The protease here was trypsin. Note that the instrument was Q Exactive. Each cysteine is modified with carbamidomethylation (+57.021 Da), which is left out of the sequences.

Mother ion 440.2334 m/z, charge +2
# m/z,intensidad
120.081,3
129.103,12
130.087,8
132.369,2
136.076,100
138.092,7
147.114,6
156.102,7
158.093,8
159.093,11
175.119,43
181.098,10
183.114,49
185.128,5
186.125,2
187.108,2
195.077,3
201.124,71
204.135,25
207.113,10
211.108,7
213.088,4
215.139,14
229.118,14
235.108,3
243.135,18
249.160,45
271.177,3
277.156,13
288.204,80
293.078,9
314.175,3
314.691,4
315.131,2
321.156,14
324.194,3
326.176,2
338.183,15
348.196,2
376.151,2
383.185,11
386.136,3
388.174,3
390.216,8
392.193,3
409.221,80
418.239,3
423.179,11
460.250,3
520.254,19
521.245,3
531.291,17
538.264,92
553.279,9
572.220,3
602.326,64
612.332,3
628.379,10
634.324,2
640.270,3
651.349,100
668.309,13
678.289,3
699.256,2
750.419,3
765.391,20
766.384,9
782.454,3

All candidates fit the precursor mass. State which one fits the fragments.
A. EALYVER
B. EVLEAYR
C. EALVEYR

B (EVLEAYR). How many b and y ions does each candidate match? 3 for A, 8 for B and 4 for C.

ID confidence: 0.99
Peak annotations: 175.119 = y1 | 338.183 = y2 | 409.221 = y3 | 538.264 = y4 | 651.349 = y5 | 326.176 = y5^2+ | 750.419 = y6 | 229.118 = b2 | 158.093 = y1-17 | 321.156 = y2-17 | 392.193 = y3-17 | 520.254 = y4-18 | 634.324 = y5-17 | 211.108 = b2-18 | 324.194 = b3-18 | 201.124 = a2 | 207.113 = AY-28 internal | 215.139 = LE-28 internal | 235.108 = AY internal | 243.135 = LE internal | 314.175 = LEA internal | 136.076 = imm. Y
Apparently also in the isolation window: LYAAGDIR, charge 2, m/z 439.74; its peaks: 277.156 = b2 | 288.204 = y2 | 460.250 = y4 | 531.291 = y5 | 602.326 = y6 | 765.391 = y7